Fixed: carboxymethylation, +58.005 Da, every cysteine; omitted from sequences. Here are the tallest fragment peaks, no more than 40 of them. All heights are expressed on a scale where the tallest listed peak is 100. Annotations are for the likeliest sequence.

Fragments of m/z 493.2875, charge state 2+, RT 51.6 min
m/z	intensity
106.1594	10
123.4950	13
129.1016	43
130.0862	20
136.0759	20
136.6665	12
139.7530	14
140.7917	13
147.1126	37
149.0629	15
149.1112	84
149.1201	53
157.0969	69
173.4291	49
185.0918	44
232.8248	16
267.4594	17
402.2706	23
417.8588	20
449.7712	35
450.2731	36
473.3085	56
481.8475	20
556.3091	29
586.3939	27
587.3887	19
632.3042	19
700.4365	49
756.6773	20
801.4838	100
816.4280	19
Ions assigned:
- 129.1016: y1-H2O
- 130.0862: y1-NH3
- 147.1126: y1
- 157.0969: a2
- 185.0918: b2
- 402.2706: y3
- 449.7712: y8^2
- 450.2731: y8^2 iso1
- 473.3085: y4
- 586.3939: y5
- 700.4365: y6
- 801.4838: y7
Best match: SPTNLAK[+27.9949]VK
Match confidence: probable, 90%
PTMs: formylation on K7
Molecular formula: C43H76N12O14
Mass error: +0.1 ppm
Cleavages seen: 7 of 8
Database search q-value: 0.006
Measured neutral mass: 984.560 Da

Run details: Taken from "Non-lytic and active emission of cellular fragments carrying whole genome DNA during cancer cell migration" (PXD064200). Source species: Mus musculus. The study characterises large non-lytic cellular fragments, termed motile vesicles (MoVes), released by migrating cancer cells, and asks whether they carry genomic DNA and distinct proteins. Vesicle proteins isolated from the conditioned medium of mouse 4T1 breast cancer cells were profiled by LC-MS/MS. Only one run is deposited here, so no comparisons are supported. EV proteins from 200 ml conditioned medium; 20 µg in-gel stacking, DTT reduction, alkylation, trypsin; C18 nanoLC 3 h gradient; Orbitrap Fusion DDA, MS1 120k, HCD 15k, top speed. The peptides result from digestion with trypsin. MS/MS acquired on Orbitrap Fusion.